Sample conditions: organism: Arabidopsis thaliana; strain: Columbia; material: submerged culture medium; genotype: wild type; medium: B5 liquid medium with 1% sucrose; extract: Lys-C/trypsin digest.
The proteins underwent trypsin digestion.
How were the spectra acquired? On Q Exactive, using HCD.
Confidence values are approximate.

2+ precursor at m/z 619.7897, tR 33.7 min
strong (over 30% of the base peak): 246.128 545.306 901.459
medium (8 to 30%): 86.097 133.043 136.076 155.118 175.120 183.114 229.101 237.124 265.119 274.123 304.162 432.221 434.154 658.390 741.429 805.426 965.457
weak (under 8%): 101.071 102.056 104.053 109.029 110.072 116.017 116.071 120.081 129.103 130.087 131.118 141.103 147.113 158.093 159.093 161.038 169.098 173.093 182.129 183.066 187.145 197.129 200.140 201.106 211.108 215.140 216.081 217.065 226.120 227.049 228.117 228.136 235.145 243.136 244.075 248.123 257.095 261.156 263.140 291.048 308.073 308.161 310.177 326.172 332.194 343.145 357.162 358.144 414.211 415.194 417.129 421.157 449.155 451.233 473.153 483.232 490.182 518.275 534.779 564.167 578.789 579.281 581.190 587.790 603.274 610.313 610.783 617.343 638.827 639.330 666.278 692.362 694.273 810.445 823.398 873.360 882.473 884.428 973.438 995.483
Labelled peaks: 175.120 y1 +R | 304.162 y2 +E | 432.221 y3 +Q | 545.306 y4 +I | 658.390 y5 +I | 805.426 y6 +M[Oxidation] | 965.457 y7 +C[Carbamidomethyl] | 483.232 y7++ | 274.123 b2 +C[Carbamidomethyl]L | 434.154 b3 +C[Carbamidomethyl] | 581.190 b4 +M[Oxidation] | 694.273 b5 +I | 158.093 y1-NH3 | 414.211 y3-H2O | 415.194 y3-NH3 | 741.429 y6-CH4SO | 901.459 y7-CH4SO | 451.233 y7-CH4SO++ | 133.043 a1 | 246.128 a2 | 666.278 a5 | 587.790 precursor-CH4SO++ | 610.783 precursor-H2O++ | 308.073 C[Carbamidomethyl]M[Oxidation] internal | 421.157 LC[Carbamidomethyl]M[Oxidation] internal | 86.097 immonium L/I | 101.071 immonium Q | 102.056 immonium E | 104.053 immonium M
Peptide matches:
#1 C[Carbamidomethyl]LC[Carbamidomethyl]M[Oxidation]IIQER [very strong]
Mods: carbamidomethylation on C1, carbamidomethylation on C3 and oxidation on M4
Mass error: +2.5 ppm
Explained intensity: 63%
Protein match: Non-specific lipid transfer protein GPI-anchored 13 (LTPG13, O64864)
Residues: 75-83
Measured neutral mass: 1237.565 Da